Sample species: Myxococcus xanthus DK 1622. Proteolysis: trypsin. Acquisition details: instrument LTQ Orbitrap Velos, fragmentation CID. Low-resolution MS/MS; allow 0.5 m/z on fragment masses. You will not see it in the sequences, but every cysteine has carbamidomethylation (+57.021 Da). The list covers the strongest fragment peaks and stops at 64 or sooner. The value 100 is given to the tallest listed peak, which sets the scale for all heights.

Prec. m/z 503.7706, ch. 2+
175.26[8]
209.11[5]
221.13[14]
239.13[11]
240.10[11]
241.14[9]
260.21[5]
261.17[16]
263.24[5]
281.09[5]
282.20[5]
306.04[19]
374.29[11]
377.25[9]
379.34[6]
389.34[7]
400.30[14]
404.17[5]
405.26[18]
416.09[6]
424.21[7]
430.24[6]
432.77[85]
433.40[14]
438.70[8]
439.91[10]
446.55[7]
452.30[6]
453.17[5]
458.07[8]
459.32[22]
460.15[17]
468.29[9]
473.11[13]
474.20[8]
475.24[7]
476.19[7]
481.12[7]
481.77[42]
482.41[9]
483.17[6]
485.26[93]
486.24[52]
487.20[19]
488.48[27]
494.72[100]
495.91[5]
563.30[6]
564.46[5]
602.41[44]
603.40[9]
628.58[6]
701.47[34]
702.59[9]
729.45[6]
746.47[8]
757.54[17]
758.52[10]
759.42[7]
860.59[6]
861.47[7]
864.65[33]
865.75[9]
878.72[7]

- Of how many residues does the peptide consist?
  Its length is 9 residues.

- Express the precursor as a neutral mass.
  Take the m/z, subtract 1.00728, multiply what remains by 2, and you get 1005.527 Da.

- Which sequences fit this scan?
  1. AAYVNNLNK [99%]

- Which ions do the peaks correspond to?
  261.17 is y2; 374.29 is y3; 488.48 is y4; 602.41 is y5; 701.47 is y6; 864.65 is y7; 432.77 is y7++; 468.29 is y8++; 405.26 is b4; 746.47 is b7; 860.59 is b8; 729.45 is b7-NH3; 377.25 is a4; 494.72 is p-H2O++; 603.40 is y5 13C; 702.59 is y6 13C; 865.75 is y7 13C

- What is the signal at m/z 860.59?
  Ion b8 is the peak at m/z 860.59: the first 8 residues (AAYVNNLN), charge 1+.